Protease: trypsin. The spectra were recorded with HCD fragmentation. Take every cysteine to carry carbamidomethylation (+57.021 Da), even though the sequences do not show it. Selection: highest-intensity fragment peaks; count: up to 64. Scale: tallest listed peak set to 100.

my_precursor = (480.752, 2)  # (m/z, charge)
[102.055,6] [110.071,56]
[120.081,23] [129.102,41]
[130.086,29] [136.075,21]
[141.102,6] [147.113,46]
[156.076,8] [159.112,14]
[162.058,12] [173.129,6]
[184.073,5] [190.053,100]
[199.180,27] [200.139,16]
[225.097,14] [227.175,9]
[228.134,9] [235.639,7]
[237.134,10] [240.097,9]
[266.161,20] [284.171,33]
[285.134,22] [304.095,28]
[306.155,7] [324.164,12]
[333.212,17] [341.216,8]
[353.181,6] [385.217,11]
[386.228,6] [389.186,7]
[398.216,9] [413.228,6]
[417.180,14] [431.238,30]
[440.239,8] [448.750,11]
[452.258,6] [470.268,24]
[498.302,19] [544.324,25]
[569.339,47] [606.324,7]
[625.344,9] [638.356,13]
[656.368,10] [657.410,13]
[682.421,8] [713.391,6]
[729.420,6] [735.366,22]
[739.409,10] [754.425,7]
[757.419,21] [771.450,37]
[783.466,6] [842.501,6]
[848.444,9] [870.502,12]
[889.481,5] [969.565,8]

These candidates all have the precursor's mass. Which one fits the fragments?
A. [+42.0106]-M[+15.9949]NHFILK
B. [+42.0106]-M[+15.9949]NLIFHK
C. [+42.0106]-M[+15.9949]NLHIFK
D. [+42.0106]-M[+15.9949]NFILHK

[+42.0106]-M[+15.9949]NLIFHK, candidate B.

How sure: 0.99
Fragment assignments: y1 147.113, y2 284.171, y3 431.238, y4 544.324, y5 657.410, y6 771.450, y6++ 386.228, b1 190.053, b2 304.095, b3 417.180, y1-H2O 129.102, y1-NH3 130.086, y2-H2O 266.161, y3-H2O 413.228, y6-NH3 754.425, b2-CH4SO 240.097, b3-CH4SO 353.181, a1 162.058, a3 389.186, precursor-CH4SO++ 448.750, int. LI-CO 199.180, int. NL-CO 200.139, int. LI 227.175, int. NL 228.134, int. FH 285.134, int. NLI 341.216, int. IFH 398.216, imm H 110.071, imm F 120.081
Likely interfering peptide: DRLLASTLVHSVK, charge 3, m/z 480.28; its peaks: y3 333.212, b3 385.217, y4 470.268, b4 498.302, b5 569.339, b6 656.368, y6 682.421, b7 757.419, y7 783.466, b8 870.502, b9 969.565